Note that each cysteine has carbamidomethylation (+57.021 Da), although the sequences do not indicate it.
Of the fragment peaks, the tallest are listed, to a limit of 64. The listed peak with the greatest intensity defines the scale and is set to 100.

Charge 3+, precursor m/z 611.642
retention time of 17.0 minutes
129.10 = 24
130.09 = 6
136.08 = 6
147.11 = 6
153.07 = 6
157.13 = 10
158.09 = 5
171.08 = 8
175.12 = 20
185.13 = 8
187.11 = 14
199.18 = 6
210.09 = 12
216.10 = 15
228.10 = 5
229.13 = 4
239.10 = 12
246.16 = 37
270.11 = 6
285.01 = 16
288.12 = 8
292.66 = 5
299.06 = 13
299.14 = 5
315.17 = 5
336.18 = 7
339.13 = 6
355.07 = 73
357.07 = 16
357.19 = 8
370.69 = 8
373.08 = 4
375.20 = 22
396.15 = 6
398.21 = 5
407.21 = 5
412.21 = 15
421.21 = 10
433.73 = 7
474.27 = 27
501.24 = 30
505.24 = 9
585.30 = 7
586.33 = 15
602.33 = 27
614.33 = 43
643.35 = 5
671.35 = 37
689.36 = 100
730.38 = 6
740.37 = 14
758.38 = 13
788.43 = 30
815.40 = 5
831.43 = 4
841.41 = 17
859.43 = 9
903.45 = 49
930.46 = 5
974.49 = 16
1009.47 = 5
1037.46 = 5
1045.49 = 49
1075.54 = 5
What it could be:
- RAESGIGSTADVSQVEAR (0.99)
Mods: none; Elemental formula: C73H125N25O30; Monoisotopic mass: 1831.9024 Da; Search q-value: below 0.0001; Source protein: Outer membrane efflux protein (VSAL_II0019, B6EQ11); Residues: 168-185; Organism: Aliivibrio salmonicida; Order not shown by the fragments: R1-E3, S4-G5
Fragment matches:
158.09 y1-NH3+
175.12 y1+
187.11 int VS
216.10 int SQ
229.13 y2-NH3+
246.16 y2+
270.11 int AES-H2O
288.12 int AES
292.66 y5-H2O++
315.17 int VSQ
336.18 b7++
357.19 b3+
370.69 b8-H2O++
375.20 y3+
421.21 b9-H2O++
474.27 y4+
501.24 b5+
585.30 y5-NH3+
586.33 a6+
602.33 y5+
614.33 b6+
643.35 a7+
671.35 b7+
689.36 y6+
730.38 a8+
740.37 b8-H2O+
758.38 b8+
788.43 y7+
831.43 a9+
841.41 b9-H2O+
859.43 b9+
903.45 y8+
930.46 b10+
974.49 y9+
1045.49 b11+
1075.54 y10+

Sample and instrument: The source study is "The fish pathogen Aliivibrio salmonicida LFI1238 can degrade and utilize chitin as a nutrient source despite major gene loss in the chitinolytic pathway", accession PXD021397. Sample from Aliivibrio salmonicida LFI1238. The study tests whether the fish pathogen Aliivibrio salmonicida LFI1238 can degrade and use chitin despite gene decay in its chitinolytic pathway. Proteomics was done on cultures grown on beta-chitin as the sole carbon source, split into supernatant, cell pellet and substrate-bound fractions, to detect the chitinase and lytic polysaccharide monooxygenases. Proteolytic enzyme: trypsin. Instrument used: Q Exactive. Fragmentation used: HCD.